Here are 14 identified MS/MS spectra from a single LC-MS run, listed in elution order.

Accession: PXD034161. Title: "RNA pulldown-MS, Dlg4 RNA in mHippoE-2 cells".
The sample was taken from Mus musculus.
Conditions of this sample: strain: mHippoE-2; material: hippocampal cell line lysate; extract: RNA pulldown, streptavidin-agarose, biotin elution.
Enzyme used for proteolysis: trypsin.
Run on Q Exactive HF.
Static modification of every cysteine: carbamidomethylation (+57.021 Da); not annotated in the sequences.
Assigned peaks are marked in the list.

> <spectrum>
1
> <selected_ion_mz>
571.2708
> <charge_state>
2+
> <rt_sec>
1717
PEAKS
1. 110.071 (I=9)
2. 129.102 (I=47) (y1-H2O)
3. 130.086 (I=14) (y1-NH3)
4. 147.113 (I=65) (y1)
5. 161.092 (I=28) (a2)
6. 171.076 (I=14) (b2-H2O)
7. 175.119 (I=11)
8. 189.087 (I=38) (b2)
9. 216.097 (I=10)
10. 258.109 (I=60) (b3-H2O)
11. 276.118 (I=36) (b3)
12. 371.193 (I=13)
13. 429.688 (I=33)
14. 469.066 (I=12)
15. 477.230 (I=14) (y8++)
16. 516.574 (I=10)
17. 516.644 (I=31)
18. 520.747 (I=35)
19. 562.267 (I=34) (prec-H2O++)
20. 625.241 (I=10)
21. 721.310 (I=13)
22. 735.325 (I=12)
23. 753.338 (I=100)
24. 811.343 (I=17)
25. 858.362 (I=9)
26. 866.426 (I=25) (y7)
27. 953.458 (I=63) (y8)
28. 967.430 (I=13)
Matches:
#1 STSFTENDLK (probable)
PTMs: none
Monoisotopic mass: 1140.5299 Da
Observed mass: 1140.527 Da

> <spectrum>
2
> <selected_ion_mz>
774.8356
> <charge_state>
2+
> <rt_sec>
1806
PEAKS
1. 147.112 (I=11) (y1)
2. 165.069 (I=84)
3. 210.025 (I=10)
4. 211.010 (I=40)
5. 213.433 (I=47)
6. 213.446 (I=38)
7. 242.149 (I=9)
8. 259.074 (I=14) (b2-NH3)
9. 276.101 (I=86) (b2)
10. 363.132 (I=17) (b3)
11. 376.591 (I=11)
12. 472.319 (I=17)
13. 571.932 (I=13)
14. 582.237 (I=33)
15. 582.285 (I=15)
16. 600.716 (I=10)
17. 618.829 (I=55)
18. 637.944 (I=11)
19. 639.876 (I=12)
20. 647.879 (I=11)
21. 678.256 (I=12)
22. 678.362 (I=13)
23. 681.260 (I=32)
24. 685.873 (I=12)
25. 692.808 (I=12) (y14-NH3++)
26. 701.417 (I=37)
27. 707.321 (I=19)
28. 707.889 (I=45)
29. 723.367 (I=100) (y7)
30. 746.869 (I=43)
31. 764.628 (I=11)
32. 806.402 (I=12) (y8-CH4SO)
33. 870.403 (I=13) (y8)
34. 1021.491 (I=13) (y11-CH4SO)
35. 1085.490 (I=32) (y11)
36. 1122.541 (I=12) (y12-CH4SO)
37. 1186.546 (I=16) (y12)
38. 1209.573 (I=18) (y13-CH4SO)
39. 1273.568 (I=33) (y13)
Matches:
#1 M(ox)QSTGSAM(ox)PASSSFK (probable)
PTMs: oxidation on M1 and oxidation on M8
Monoisotopic mass: 1547.6596 Da
Observed mass: 1547.657 Da

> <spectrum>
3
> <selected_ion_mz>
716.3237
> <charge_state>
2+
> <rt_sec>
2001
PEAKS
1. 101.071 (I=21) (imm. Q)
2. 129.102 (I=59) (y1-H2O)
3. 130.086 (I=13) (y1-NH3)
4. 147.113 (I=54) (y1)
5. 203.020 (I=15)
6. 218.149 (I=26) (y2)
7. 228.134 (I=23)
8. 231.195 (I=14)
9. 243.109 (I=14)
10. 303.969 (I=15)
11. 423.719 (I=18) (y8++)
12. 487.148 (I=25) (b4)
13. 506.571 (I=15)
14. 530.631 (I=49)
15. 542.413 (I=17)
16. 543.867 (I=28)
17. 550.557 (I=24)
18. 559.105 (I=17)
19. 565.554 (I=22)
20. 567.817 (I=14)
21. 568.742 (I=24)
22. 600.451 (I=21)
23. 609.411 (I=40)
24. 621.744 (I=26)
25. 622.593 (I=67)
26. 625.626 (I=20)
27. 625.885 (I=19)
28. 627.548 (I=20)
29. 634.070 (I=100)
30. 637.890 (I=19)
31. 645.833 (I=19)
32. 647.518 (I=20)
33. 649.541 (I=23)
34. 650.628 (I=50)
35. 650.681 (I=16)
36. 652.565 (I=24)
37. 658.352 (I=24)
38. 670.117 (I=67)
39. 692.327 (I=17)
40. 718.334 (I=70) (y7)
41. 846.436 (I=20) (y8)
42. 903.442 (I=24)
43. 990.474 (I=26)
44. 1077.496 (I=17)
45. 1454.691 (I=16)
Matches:
#1 (pyro)-QMEDVKGDEAQAK (probable)
PTMs: cyclisation to pyroglutamate on the N-terminus
Monoisotopic mass: 1430.6348 Da
Observed mass: 1430.633 Da

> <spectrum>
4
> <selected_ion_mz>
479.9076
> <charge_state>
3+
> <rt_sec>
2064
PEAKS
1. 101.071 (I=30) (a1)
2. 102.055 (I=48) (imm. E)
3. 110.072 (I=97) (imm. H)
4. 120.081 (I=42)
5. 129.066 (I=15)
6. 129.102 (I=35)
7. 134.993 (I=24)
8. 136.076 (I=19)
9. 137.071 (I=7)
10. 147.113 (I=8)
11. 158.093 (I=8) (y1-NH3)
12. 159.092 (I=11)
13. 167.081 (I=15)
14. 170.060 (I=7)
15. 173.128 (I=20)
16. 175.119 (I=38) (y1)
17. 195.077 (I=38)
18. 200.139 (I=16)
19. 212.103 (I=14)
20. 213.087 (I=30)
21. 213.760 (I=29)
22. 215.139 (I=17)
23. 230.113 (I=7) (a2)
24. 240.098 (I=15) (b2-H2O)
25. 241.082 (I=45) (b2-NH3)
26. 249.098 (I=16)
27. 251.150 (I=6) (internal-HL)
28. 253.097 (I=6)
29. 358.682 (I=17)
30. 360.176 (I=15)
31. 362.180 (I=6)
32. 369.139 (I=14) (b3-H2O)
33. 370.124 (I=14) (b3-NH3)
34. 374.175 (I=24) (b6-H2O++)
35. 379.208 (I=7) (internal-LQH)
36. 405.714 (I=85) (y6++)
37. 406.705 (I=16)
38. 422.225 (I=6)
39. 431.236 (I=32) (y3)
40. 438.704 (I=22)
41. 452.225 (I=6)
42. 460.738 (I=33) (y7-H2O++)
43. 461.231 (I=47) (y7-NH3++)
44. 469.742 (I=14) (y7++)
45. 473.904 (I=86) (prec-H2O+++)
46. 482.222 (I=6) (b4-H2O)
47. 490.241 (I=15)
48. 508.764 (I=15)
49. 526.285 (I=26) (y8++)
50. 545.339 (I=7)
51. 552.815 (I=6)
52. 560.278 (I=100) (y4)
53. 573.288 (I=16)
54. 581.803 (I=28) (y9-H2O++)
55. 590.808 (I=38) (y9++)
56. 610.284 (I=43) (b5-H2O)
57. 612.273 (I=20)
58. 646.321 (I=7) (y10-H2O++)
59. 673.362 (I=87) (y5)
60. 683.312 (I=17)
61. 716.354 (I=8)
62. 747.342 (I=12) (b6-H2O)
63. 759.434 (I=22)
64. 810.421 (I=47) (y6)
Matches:
#1 QEELQHLEQQR (confident)
PTMs: none
Monoisotopic mass: 1436.7008 Da
Observed mass: 1436.701 Da

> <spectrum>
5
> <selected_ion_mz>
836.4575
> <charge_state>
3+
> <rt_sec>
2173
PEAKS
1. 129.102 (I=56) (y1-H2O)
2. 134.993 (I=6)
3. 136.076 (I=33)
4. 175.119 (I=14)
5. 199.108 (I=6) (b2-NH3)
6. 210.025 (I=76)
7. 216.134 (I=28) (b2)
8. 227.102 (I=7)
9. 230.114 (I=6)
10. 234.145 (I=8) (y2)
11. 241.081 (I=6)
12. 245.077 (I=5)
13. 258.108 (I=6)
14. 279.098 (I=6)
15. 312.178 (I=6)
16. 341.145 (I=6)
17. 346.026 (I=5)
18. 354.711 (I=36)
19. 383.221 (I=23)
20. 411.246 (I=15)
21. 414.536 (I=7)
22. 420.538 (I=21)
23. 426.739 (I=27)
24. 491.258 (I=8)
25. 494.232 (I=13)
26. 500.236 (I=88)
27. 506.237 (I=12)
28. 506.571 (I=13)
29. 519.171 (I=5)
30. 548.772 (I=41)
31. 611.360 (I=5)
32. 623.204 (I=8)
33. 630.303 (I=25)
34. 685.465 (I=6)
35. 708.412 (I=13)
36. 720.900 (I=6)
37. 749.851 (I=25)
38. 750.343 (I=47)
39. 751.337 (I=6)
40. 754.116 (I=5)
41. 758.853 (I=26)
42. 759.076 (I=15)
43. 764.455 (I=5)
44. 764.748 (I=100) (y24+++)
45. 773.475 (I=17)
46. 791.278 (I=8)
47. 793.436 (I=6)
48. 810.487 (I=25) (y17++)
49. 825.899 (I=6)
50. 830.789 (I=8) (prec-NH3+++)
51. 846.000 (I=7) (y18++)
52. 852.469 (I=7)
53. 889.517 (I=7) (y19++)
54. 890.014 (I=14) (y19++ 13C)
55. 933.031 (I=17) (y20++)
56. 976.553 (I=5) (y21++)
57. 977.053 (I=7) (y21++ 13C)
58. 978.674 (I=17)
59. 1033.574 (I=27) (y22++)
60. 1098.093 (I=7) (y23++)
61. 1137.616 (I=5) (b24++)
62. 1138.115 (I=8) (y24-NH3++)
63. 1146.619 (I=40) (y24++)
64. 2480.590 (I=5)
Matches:
#1 SKPENSSSAPTGVKPVRPGAAAALSK (probable)
PTMs: none
Monoisotopic mass: 2506.3503 Da
Observed mass: 2506.351 Da

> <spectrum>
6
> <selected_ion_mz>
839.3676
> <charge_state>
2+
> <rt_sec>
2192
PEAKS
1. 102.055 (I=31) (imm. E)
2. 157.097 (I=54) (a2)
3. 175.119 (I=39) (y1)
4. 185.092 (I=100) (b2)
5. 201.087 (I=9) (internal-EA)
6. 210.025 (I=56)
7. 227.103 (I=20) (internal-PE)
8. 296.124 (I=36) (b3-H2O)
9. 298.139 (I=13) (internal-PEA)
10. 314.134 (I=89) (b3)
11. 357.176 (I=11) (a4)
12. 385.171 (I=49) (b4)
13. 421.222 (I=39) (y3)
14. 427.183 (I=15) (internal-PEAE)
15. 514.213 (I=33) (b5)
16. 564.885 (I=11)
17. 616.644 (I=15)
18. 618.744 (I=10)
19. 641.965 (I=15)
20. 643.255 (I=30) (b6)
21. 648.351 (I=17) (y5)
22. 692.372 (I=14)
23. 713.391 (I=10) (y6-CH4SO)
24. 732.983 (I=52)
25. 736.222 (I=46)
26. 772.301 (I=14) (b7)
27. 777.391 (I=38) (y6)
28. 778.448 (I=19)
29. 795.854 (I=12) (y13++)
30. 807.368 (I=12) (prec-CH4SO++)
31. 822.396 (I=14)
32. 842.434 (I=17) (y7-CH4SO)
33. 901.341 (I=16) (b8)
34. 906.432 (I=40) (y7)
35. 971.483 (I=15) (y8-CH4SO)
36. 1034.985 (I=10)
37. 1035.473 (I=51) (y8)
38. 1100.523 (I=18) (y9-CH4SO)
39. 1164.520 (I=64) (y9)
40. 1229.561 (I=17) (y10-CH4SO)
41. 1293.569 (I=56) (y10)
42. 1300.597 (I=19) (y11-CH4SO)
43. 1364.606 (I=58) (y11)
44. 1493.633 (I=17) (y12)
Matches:
#1 SPEAEEEEEQVM(ox)VR (confident)
PTMs: oxidation on M12
Monoisotopic mass: 1676.7199 Da
Observed mass: 1676.721 Da

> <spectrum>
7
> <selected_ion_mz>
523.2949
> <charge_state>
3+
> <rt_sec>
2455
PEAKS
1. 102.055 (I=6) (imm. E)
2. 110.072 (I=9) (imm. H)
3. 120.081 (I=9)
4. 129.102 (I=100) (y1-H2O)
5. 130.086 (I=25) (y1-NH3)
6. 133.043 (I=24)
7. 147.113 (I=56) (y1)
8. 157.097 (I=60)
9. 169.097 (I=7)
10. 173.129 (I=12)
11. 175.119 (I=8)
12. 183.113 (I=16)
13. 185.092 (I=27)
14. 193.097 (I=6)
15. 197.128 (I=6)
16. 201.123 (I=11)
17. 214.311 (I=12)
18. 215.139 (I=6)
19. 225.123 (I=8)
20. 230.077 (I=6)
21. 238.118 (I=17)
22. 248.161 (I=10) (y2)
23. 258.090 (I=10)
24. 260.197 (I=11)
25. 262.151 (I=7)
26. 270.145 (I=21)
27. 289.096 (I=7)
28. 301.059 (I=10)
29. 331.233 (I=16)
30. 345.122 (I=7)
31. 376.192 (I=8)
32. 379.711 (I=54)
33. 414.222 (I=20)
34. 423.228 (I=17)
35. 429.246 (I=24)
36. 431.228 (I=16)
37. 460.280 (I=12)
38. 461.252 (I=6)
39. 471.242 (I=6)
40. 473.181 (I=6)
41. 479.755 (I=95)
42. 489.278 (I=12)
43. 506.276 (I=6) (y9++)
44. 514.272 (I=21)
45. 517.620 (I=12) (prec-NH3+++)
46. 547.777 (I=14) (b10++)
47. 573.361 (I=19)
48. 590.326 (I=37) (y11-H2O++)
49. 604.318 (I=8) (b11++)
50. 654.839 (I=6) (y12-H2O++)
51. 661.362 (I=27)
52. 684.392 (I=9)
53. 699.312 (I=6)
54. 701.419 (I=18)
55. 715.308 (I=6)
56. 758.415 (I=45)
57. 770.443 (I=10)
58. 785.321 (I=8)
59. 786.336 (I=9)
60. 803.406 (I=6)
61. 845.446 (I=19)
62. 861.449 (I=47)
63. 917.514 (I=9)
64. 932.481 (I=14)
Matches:
#1 KLESVAAEHEILTK (probable)
PTMs: none
Monoisotopic mass: 1566.8617 Da
Observed mass: 1566.863 Da

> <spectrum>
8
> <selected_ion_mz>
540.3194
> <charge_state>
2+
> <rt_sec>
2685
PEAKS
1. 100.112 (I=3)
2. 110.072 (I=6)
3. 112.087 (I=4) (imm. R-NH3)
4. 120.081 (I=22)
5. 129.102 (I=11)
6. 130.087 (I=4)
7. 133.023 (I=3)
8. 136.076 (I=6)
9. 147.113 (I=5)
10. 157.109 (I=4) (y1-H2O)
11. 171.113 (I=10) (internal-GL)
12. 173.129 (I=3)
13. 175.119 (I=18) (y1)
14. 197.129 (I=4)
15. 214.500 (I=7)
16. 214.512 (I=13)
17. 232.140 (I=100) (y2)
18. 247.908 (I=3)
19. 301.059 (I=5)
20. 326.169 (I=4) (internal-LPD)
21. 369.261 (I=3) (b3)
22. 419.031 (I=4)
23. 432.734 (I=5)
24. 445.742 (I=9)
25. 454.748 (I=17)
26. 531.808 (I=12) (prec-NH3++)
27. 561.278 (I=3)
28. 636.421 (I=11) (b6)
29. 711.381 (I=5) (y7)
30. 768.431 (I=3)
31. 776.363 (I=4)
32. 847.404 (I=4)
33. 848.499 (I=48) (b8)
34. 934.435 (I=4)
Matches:
#1 RVIPGLPDGR (probable)
PTMs: none
Monoisotopic mass: 1078.6247 Da
Observed mass: 1078.624 Da

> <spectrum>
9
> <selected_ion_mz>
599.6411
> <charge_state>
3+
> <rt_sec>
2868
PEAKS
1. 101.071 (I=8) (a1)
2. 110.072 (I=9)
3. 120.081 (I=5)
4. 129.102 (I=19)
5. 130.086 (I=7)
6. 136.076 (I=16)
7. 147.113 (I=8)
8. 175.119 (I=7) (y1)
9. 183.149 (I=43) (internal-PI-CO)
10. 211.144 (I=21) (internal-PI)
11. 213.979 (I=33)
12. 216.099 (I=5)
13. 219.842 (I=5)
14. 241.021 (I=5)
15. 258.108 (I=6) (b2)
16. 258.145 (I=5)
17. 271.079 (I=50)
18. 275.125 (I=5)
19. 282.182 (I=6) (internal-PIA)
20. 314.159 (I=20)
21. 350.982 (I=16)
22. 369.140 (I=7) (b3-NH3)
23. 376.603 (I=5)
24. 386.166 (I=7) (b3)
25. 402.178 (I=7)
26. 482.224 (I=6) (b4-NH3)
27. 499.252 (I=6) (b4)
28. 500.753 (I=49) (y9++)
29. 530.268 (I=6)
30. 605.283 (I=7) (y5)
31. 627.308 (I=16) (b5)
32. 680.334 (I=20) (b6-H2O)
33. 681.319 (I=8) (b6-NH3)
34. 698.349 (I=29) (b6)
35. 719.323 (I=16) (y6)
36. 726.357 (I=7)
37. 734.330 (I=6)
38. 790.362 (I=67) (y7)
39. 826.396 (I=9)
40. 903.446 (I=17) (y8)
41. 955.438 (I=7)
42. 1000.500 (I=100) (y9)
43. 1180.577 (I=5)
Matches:
#1 QEQIQAVPIANCQAAR (confident)
PTMs: only the fixed ones
Monoisotopic mass: 1795.8999 Da
Observed mass: 1795.901 Da

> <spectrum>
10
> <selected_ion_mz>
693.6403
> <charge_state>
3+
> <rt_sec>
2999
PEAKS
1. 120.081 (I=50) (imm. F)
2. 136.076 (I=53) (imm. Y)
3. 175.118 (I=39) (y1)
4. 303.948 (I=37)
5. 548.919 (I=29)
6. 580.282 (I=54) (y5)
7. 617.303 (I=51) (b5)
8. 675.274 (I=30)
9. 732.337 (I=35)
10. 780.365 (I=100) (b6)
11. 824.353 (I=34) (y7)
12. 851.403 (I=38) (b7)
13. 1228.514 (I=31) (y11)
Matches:
#1 RFPTDYASTSEDEFGSNR (probable)
PTMs: none
Monoisotopic mass: 2077.8977 Da
Observed mass: 2077.899 Da

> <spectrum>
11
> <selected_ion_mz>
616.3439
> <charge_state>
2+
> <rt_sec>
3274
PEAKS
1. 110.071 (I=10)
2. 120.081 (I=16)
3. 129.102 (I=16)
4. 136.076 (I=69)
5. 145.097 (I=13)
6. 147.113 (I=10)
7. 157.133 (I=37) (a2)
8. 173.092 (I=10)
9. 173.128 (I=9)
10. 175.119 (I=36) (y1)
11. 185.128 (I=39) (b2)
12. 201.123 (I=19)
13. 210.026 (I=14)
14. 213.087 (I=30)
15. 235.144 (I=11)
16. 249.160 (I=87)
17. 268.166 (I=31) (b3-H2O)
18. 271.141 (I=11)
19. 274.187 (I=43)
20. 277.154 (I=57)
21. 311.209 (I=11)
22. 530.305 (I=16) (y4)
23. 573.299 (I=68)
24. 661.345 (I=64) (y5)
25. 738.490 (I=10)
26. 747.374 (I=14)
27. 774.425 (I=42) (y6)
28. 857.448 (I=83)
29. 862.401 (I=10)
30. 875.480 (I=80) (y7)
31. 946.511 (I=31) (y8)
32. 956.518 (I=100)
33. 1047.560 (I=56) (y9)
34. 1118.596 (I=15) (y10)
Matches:
#1 IATATLMLQNR (confident)
PTMs: none
Monoisotopic mass: 1230.6754 Da
Observed mass: 1230.673 Da

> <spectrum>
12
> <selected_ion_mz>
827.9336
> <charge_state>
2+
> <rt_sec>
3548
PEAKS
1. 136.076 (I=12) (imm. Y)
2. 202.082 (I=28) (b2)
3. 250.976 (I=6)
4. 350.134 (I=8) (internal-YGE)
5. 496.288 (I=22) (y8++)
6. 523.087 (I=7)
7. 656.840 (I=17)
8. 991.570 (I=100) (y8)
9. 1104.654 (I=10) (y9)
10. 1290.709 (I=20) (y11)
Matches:
#1 SNYGELPVQEHLLR (probable)
PTMs: none
Monoisotopic mass: 1653.8475 Da
Observed mass: 1653.853 Da

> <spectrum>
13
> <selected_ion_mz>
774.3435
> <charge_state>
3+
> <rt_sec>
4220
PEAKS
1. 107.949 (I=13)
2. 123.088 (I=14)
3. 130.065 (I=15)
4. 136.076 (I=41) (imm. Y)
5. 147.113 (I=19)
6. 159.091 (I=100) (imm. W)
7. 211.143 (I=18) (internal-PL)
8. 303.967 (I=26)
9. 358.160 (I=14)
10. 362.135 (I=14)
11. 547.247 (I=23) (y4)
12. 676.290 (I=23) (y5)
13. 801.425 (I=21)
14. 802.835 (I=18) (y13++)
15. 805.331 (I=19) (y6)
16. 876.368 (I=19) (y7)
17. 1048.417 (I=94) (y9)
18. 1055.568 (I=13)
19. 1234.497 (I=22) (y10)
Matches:
#1 GTPLYGQPSWWGDAEEDEQR (probable)
PTMs: none
Monoisotopic mass: 2320.0033 Da
Observed mass: 2320.009 Da

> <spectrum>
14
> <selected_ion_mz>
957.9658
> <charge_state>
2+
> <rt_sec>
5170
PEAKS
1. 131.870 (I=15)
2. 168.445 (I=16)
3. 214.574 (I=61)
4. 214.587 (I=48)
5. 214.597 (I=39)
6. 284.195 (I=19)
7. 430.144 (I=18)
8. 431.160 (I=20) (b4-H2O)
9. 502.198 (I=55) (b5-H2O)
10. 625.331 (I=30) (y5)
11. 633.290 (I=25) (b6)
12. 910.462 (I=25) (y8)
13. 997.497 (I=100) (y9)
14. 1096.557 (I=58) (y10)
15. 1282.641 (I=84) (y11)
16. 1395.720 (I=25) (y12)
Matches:
#1 DVM(ox)SALWVSGLDSSYLR (probable)
PTMs: oxidation on M3
Monoisotopic mass: 1913.9193 Da
Observed mass: 1913.917 Da